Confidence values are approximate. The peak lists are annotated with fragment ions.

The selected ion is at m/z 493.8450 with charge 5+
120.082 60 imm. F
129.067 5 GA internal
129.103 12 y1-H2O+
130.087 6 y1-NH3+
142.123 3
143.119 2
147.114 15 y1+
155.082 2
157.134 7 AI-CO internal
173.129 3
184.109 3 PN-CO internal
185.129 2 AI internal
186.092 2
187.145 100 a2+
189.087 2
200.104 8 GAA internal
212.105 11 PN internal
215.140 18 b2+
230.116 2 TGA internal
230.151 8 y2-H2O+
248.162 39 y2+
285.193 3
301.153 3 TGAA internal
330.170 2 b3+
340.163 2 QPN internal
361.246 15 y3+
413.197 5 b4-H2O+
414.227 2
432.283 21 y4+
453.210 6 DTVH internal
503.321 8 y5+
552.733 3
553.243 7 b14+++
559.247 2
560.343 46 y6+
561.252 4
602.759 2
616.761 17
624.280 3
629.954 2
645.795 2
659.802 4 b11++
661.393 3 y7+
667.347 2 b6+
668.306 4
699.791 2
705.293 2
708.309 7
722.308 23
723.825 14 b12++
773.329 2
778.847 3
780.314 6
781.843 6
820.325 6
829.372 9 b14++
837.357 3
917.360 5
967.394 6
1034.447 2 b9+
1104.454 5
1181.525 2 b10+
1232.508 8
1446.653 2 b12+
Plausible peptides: {"TLDTVHHDDFHQPNFTGAAITK": 0.99}
PTMs: none | Elemental formula: C109H161N31O35 | Calculated monoisotopic mass: 2464.1771 Da | Bonds covered: 15 of 21

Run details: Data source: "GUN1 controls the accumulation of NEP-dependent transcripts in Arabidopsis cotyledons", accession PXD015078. Organism of origin: Arabidopsis thaliana. Conditions of this sample: strain: Col-0; genotype: wild type; material: seedlings (cotyledons); treatment: none (no lincomycin); time: 6 days after sowing; extract: soluble protein fraction. Enzymatic digestion was performed using trypsin. The experiment used Q Exactive as its mass spectrometer.